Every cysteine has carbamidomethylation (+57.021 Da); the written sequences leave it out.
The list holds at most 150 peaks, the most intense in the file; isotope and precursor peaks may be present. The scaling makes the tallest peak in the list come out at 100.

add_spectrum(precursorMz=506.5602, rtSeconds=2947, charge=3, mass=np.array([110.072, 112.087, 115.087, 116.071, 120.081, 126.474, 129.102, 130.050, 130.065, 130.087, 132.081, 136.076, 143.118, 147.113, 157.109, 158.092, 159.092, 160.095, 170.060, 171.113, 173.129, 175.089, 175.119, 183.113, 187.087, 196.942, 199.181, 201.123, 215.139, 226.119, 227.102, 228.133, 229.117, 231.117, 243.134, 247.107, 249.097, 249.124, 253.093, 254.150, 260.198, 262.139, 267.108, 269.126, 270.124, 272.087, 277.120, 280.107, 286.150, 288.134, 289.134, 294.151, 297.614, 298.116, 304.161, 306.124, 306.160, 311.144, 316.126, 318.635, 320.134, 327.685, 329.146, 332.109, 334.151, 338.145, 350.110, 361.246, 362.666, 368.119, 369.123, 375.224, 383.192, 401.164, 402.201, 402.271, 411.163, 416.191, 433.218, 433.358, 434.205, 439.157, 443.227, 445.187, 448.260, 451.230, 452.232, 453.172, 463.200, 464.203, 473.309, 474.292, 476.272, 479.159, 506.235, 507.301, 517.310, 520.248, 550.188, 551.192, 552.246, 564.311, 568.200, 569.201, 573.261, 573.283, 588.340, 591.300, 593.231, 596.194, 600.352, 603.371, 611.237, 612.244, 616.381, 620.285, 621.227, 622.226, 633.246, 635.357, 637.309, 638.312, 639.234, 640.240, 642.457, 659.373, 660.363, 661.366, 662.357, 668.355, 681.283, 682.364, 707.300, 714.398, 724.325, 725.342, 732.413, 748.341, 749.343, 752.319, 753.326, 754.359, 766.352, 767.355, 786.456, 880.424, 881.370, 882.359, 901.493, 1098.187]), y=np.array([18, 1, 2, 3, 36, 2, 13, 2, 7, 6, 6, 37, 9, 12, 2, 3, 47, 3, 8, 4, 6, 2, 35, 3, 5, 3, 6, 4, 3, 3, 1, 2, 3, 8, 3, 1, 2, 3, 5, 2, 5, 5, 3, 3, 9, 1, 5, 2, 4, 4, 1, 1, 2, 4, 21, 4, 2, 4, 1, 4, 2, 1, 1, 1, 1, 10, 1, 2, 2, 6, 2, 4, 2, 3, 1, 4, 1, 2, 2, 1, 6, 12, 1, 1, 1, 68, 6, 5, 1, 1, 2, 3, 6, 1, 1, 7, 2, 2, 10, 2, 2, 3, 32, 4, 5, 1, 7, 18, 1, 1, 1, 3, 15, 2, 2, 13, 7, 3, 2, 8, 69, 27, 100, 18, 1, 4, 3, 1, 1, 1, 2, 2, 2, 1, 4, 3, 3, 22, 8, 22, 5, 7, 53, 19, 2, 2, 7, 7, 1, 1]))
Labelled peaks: 110.072 Imm-H; 112.087 Imm-R-NH3; 120.081 Imm-F; 157.109 y1-H2O; 158.092 y1-NH3; 159.092 Imm-W; 160.095 Imm-W 13C; 175.119 y1; 215.139 internal-IE-CO; 226.119 y3²⁺; 243.134 internal-IE; 249.097 internal-EH-H2O; 249.124 internal-FE-CO; 253.093 internal-HD; 267.108 internal-EH; 277.120 internal-FE; 286.150 y2-H2O; 304.161 y2; 320.134 b3-H2O; 338.145 b3; 368.119 internal-HDD; 369.123 internal-HDD 13C; 433.218 y3-H2O; 434.205 y3-NH3; 439.157 internal-HDDA; 445.187 internal-EWF-H2O; 451.230 y3; 452.232 y3 13C; 453.172 b4; 463.200 internal-EWF; 550.188 b5-H2O; 551.192 b5-H2O 13C; 568.200 b5; 569.201 b5 13C; 620.285 y4-NH3; 621.227 b6-H2O; 622.226 b6-H2O 13C; 637.309 y4; 638.312 y4 13C; 639.234 b6; 640.240 b6 13C; 724.325 a7; 748.341 y5-H2O; 749.343 y5-H2O 13C; 752.319 b7; 753.326 b7 13C; 766.352 y5; 767.355 y5 13C; 881.370 b8
Leading candidate: AEHDDAIEWFER
ID confidence: 99%
Mods: none | Elemental formula: C67H92N18O23 | Calculated mass: 1516.6583 Da | Bond coverage: 9 of 11 | Protein: Cytochrome P450 monooxygenase (SMACR_04129, A0A8S8ZGV3) | Residues: 291-302 | Species: Sordaria macrospora | Observed mass: 1516.659 Da

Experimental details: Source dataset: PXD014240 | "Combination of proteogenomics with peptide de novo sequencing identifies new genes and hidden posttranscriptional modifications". Sample species: Sordaria macrospora. Sample conditions: strain: R19027 (wild type); genotype: wild type; genome: PRJNA391581; material: mycelium; time: 7 days; medium: BMM liquid medium; method: trypsin digestion, pH 8. Digestion of the proteins employed trypsin.